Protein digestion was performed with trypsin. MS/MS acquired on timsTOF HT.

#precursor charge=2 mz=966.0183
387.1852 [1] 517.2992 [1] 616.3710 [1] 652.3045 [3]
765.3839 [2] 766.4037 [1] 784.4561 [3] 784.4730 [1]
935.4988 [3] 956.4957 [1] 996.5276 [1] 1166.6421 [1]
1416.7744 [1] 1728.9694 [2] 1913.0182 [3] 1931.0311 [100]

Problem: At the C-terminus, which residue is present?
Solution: That is lysine (K).

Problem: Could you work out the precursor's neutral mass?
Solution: 1930.022 Da, the result of (m/z minus 1.00728) times 2.

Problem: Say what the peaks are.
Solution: {"517.2992": "y4", "616.3710": "y5 +V", "784.4561": "y7 +PA", "996.5276": "y9 +PD", "1166.6421": "y11 +GL", "1416.7744": "y13 +HI", "1728.9694": "y16 +ALQ", "387.1852": "b4", "652.3045": "b6 +QH", "765.3839": "b7 +I", "935.4988": "b9 +GL", "1931.0311": "precursor"}

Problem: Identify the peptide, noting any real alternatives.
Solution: SDALQHIGLPDPAVLEQK
Reliability: 99%

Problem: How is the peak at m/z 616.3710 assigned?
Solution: Ion: y5. m/z: 616.3710. Corresponds to the last 5 residues (VLEQK), charge 1+.

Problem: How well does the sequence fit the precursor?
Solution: Calculation gives m/z 966.0153, hence an error of +3.1 ppm.

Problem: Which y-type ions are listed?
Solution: y4, y5, y7, y9, y11, y13 and y16.

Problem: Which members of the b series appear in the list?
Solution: b4, b6, b7 and b9.